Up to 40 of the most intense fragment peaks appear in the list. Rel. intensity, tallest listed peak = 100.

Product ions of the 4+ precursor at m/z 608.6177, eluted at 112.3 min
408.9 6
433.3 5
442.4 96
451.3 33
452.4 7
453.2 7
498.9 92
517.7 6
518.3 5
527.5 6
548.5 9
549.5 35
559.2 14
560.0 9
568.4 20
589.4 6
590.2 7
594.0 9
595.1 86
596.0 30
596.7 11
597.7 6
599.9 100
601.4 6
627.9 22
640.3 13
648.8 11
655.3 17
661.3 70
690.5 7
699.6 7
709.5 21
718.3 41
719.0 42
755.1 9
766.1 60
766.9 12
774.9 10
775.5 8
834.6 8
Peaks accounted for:
m/z 451.3: y1 +K(tmtpro)
m/z 442.4: y2(2+) +K(tmtpro)
m/z 498.9: y3(2+) +I
m/z 549.5: y4(2+) +T
m/z 699.6: y7(2+) +TAQ
m/z 834.6: b5
m/z 517.7: b7(2+) +AE
m/z 568.4: b8(2+) +T
m/z 718.3: b11(2+) +AQT
m/z 774.9: b12(2+) +I
m/z 755.1: y8-H2O(2+)
m/z 595.1: b9-H2O(2+)
m/z 709.5: b11-H2O(2+)
m/z 766.1: b12-H2O(2+)
m/z 452.4: y1+i
Likeliest peptide: (tmtpro)-ITESVAETAQTIK(tmtpro)K(tmtpro), probability 99%
PTMs: a TMTpro tag on the N-terminus, a TMTpro tag on K13 and a TMTpro tag on K14
Formula: C89[13C]21H190N20[15N]6O33
Calculated mass: 2430.4515 Da
Explained intensity: 55%
Cleavages seen: 7 of 13
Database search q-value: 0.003
Organism: Homo sapiens
Neutral mass: 2430.442 Da

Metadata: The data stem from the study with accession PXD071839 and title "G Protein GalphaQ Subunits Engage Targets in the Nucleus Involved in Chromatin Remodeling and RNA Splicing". Species sampled: Homo sapiens. Recorded for this sample: strain: HEK293A; material: cells; extract: streptavidin pulldown of biotinylated proteins; multiplexed conditions: Galphaq(Q209L)-TurboID, Galphaq(wild type)-TurboID, TurboID-CaaX control. Digestion of the proteins employed trypsin. Peptides were fragmented with CID and the spectra were recorded on Orbitrap Fusion. Fragment masses are of low resolution, good to about 0.5 m/z.